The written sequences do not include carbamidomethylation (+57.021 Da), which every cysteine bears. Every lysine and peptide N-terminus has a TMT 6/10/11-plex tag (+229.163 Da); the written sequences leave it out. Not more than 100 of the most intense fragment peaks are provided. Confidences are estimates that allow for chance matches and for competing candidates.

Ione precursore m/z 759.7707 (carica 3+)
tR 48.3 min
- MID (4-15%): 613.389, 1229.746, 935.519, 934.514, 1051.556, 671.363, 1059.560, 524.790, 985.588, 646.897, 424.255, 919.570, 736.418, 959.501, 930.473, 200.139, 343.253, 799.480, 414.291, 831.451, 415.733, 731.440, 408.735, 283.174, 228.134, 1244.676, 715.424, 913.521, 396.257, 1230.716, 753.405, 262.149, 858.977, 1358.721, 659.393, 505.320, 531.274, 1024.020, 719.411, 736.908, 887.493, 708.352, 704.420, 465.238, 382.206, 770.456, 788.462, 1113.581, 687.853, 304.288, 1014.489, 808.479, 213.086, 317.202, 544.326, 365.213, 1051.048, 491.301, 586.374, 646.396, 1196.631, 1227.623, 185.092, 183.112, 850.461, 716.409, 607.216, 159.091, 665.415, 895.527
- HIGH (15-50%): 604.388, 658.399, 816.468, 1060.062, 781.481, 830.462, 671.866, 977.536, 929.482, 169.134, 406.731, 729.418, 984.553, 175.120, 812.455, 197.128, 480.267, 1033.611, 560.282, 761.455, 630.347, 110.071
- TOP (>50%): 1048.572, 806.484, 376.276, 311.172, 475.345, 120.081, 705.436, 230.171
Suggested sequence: P(+15.99)GMVVTFAPVNITTEVK, 0.70 / PGM(+15.99)VVTFAPVNITTEVK, 0.30
Ions assigned (top candidate): 1048.572 (b8) | 806.484 (y5) | 376.276 (y1) | 311.172 (int PVN) | 475.345 (y2) | 120.081 (imm F) | 705.436 (y4) | 230.171 (tag ion) | 604.388 (y3) | 830.462 (b6) | 977.536 (b7) | 169.134 (int PV-CO) | 729.418 (b5) | 812.455 (b6-H2O) | 197.128 (int PV) | 1033.611 (y7) | 630.347 (b4) | 424.255 (int PVNI) | 919.570 (y6) | 200.139 (int NI-CO) | 228.134 (int NI) | 715.424 (y11-H2O++) | 586.374 (y3-H2O)

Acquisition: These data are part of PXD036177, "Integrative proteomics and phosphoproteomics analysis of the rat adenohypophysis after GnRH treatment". This one is from Rattus norvegicus. The peptides come from proteins digested with trypsin. Precursors were fragmented using HCD; instrument: Q Exactive HF.